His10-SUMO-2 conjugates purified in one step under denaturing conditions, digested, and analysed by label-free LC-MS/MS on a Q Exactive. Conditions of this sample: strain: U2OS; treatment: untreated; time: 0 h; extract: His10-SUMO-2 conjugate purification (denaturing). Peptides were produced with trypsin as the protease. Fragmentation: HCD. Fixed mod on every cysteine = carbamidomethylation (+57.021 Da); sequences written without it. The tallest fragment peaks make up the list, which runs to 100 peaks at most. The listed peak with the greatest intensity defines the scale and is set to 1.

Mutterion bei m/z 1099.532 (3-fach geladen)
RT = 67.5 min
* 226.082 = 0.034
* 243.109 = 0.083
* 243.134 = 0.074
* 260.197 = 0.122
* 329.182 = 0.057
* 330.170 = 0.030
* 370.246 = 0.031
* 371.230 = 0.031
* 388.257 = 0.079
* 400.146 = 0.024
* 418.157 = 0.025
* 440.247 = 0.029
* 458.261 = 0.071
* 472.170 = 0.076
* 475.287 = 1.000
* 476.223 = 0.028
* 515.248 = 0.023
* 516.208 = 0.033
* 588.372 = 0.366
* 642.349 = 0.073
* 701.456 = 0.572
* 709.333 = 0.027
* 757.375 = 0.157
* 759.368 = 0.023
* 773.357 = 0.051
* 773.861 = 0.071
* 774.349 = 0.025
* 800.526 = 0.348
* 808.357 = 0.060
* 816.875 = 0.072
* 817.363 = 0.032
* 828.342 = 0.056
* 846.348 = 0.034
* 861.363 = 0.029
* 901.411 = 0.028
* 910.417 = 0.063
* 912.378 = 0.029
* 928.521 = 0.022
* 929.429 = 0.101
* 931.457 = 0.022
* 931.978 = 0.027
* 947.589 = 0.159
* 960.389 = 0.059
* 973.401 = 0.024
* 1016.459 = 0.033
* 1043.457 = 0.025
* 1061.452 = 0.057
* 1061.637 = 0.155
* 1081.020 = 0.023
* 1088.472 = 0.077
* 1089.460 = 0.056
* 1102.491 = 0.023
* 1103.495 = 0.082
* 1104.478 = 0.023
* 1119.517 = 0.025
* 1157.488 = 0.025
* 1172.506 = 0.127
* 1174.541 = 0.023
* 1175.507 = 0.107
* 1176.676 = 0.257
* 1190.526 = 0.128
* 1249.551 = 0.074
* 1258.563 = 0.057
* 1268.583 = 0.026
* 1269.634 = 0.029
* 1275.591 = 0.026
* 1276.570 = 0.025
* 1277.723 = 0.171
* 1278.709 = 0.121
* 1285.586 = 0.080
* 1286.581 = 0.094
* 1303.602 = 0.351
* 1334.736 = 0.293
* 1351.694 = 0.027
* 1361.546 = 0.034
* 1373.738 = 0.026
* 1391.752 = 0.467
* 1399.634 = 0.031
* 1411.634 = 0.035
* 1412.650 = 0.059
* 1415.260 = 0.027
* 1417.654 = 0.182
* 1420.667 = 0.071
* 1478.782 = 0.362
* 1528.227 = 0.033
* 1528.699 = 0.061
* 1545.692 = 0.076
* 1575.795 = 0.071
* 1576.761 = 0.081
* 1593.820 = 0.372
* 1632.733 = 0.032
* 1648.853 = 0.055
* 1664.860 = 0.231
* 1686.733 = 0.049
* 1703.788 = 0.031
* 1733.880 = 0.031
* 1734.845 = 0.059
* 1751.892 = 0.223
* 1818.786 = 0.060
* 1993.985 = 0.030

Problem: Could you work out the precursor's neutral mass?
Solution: 3295.574 Da. Working: subtract the proton mass 1.00728 from the m/z, then multiply by 3.

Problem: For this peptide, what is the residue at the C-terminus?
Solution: Lysine, K.

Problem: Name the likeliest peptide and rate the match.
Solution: LESKPSN(deam)GDSSSINQSADSGGTDNFVLISQLK - firm, 99%

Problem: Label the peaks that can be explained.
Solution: 475.29 is y4 | 701.46 is y6 | 1391.75 is y13 | 1593.82 is y15 | 588.37 is y5 | 1478.78 is y14 | 1303.60 is b13 | 800.53 is y7 | 1334.74 is y12 | 1176.68 is y10 | 1664.86 is y16 | 1751.89 is y17 | 1417.65 is b14 | 1277.72 is y11 | 947.59 is y8 | 757.38 is b7 | 1061.64 is y9 | 1190.53 is b12 | 1172.51 is b12-H2O | 260.20 is y2 | 1175.51 is b24^2 | 929.43 is b9 | 1286.58 is b13-NH3 | 243.11 is NQ internal | 1103.50 is b11 | 1576.76 is y15-NH3 | 1285.59 is b13-H2O | 388.26 is y3 | 472.17 is PSN(deam)GD internal | 1545.69 is b15 | 243.13 is b2 | 642.35 is b6 | 816.88 is b16^2 | 1575.80 is y15-H2O | 773.86 is b15^2+i | 458.26 is b4 | 1528.70 is b15-NH3 | 1818.79 is b18 | 808.36 is b16-NH3^2 | 1734.85 is y17-NH3 | 329.18 is ISQ internal | 773.36 is b15^2 | 1686.73 is b17-NH3 | 1411.63 is b28^2 | 1016.46 is b10 | 1632.73 is b16 | 370.25 is y3-H2O | 1703.79 is b17 | 1399.63 is b14-H2O | 371.23 is y3-NH3 | 1733.88 is y17-H2O | 330.17 is b3 | 1993.99 is y19 | 440.25 is b4-H2O | 912.38 is b9-NH3 | 931.98 is y18-NH3^2 | 709.33 is b14^2 | 1373.74 is y13-H2O | 973.40 is b20-NH3^2 | 931.46 is y18-H2O^2